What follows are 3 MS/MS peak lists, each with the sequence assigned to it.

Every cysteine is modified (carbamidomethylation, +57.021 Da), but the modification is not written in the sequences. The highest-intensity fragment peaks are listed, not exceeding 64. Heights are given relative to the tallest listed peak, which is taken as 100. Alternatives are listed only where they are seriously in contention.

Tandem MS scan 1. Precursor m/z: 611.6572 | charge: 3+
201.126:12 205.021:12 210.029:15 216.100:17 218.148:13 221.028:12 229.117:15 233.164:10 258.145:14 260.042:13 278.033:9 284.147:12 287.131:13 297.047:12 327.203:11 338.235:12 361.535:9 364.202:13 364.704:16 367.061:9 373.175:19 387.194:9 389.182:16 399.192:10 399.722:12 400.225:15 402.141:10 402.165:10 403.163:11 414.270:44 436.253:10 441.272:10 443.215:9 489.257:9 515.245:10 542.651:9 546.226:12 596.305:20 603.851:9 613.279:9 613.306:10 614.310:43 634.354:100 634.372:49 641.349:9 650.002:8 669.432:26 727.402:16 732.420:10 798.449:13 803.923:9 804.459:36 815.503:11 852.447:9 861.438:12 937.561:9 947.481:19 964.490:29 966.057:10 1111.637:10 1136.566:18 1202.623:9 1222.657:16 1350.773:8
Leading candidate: SQADIVIAACGIPQYVK
Confidence in the match: secure
Could also be: n/a
Modifications: only the fixed ones
Monoisotopic mass: 1831.9502 Da
Explained intensity: 37%
Protein match: C-1-tetrahydrofolate synthase, mitochondrial (MIS1, P09440)
Position in protein: 236-252
Protein's organism: Saccharomyces cerevisiae
Cleavage: one end was not made by the enzyme
Assigned peaks:
201.126 12 ?
205.021 12 ?
210.029 15 ?
216.100 17 b2
218.148 13 ?
221.028 12 ?
229.117 15 ?
233.164 10 ?
258.145 14 ?
260.042 13 ?
278.033 9 ?
284.147 12 ?
287.131 13 b3
297.047 12 ?
327.203 11 ?
338.235 12 ?
361.535 9 ?
364.202 13 ?
364.704 16 ?
367.061 9 ?
373.175 19 ?
387.194 9 ?
389.182 16 int(PQY)
399.192 10 ?
399.722 12 ?
400.225 15 ?
402.141 10 ?
402.165 10 b4
403.163 11 ?
414.270 44 ?
436.253 10 ?
441.272 10 int(DIVI)
443.215 9 ?
489.257 9 ?
515.245 10 b5
542.651 9 ?
546.226 12 ?
596.305 20 b6-H2O
603.851 9 ?
613.279 9 ?
613.306 10 ?
614.310 43 b6
634.354 100 y5
634.372 49 ?
641.349 9 ?
650.002 8 ?
669.432 26 ?
727.402 16 b7
732.420 10 ?
798.449 13 b8
803.923 9 ?
804.459 36 y7
815.503 11 ?
852.447 9 b9-NH3
861.438 12 ?
937.561 9 ?
947.481 19 y8-NH3
964.490 29 y8
966.057 10 ?
1111.637 10 ?
1136.566 18 ?
1202.623 9 y11-NH3
1222.657 16 ?
1350.773 8 ?

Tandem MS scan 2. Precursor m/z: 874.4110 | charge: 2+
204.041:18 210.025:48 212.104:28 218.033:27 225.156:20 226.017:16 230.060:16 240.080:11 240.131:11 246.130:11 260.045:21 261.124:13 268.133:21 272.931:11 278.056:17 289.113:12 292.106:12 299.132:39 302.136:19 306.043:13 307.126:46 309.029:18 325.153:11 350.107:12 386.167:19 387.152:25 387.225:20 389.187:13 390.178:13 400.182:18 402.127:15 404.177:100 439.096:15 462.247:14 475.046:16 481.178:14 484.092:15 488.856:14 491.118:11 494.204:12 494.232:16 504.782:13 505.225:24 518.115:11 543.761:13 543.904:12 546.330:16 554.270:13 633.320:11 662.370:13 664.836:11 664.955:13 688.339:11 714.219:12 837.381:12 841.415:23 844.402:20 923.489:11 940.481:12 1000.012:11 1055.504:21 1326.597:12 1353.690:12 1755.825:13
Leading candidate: RYSSLFSVDSTTPNSS
Confidence in the match: probable
Could also be: n/a
Modifications: none
Monoisotopic mass: 1746.8061 Da
Explained intensity: 34%
Protein match: Large ribosomal subunit protein bL31m (MRPL36, P36531)
Position in protein: 104-119
Protein's organism: Saccharomyces cerevisiae
Cleavage: one end was not made by the enzyme
Assigned peaks:
204.041 18 ?
210.025 48 ?
212.104 28 ?
218.033 27 ?
225.156 20 ?
226.017 16 ?
230.060 16 ?
240.080 11 ?
240.131 11 ?
246.130 11 ?
260.045 21 ?
261.124 13 ?
268.133 21 ?
272.931 11 ?
278.056 17 ?
289.113 12 y3-H2O
292.106 12 ?
299.132 39 int(PNS)
302.136 19 ?
306.043 13 ?
307.126 46 y3
309.029 18 ?
325.153 11 ?
350.107 12 ?
386.167 19 y4-H2O
387.152 25 y4-NH3
387.225 20 ?
389.187 13 b3-H2O
390.178 13 b3-NH3
400.182 18 int(TPNS)
402.127 15 ?
404.177 100 y4
439.096 15 ?
462.247 14 ?
475.046 16 ?
481.178 14 ?
484.092 15 ?
488.856 14 ?
491.118 11 ?
494.204 12 ?
494.232 16 b4
504.782 13 ?
505.225 24 y5
518.115 11 ?
543.761 13 ?
543.904 12 ?
546.330 16 ?
554.270 13 ?
633.320 11 ?
662.370 13 ?
664.836 11 ?
664.955 13 ?
688.339 11 ?
714.219 12 ?
837.381 12 ?
841.415 23 b7
844.402 20 ?
923.489 11 ?
940.481 12 b8
1000.012 11 ?
1055.504 21 b9
1326.597 12 b12-H2O
1353.690 12 ?
1755.825 13 ?

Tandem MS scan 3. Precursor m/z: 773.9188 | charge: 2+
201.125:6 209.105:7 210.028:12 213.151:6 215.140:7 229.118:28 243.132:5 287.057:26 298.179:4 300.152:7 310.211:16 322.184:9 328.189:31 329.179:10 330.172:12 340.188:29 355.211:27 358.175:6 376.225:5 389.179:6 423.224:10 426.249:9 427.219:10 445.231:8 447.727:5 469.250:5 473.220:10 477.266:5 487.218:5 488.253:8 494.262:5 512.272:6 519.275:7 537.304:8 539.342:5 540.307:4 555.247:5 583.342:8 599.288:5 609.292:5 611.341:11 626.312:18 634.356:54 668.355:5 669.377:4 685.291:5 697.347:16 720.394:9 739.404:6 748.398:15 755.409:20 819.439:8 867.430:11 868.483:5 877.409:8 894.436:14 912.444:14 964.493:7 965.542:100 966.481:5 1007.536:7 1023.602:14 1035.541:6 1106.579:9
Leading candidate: DIVIAACGIPQYVK
Confidence in the match: secure
Could also be: n/a
Modifications: only the fixed ones
Monoisotopic mass: 1545.8225 Da
Explained intensity: 22%
Protein match: C-1-tetrahydrofolate synthase, mitochondrial (MIS1, P09440)
Position in protein: 239-252
Protein's organism: Saccharomyces cerevisiae
Cleavage: one end was not made by the enzyme
Assigned peaks:
201.125 6 a2
209.105 7 ?
210.028 12 ?
213.151 6 ?
215.140 7 ?
229.118 28 b2
243.132 5 ?
287.057 26 ?
298.179 4 ?
300.152 7 ?
310.211 16 ?
322.184 9 ?
328.189 31 b3
329.179 10 ?
330.172 12 ?
340.188 29 ?
355.211 27 ?
358.175 6 ?
376.225 5 ?
389.179 6 ?
423.224 10 ?
426.249 9 ?
427.219 10 ?
445.231 8 ?
447.727 5 ?
469.250 5 ?
473.220 10 ?
477.266 5 ?
487.218 5 ?
488.253 8 int(PQYV)
494.262 5 ?
512.272 6 ?
519.275 7 ?
537.304 8 y4
539.342 5 ?
540.307 4 ?
555.247 5 ?
583.342 8 b6
599.288 5 ?
609.292 5 ?
611.341 11 ?
626.312 18 ?
634.356 54 y5
668.355 5 ?
669.377 4 ?
685.291 5 ?
697.347 16 ?
720.394 9 ?
739.404 6 ?
748.398 15 ?
755.409 20 ?
819.439 8 ?
867.430 11 ?
868.483 5 ?
877.409 8 ?
894.436 14 ?
912.444 14 ?
964.493 7 y8
965.542 100 ?
966.481 5 ?
1007.536 7 ?
1023.602 14 ?
1035.541 6 y9
1106.579 9 y10

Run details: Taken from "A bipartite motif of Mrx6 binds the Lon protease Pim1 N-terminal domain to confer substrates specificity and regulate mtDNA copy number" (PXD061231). Sample species: Saccharomyces cerevisiae. The study asks how the Pet20-domain protein Mrx6, with Pet20 and Mam33, regulates mitochondrial DNA copy number in budding yeast through the Lon protease Pim1. Mitochondrial proteomes and immunoprecipitates from wild-type and mutant strains were analysed by LC-MS/MS to find proteins stabilised when the Mrx6-Pim1 interaction is lost. The digestion used trypsin. Mass spectrometer used: impact II. Fragments with a clear isotope pattern were recalculated as singly charged ions.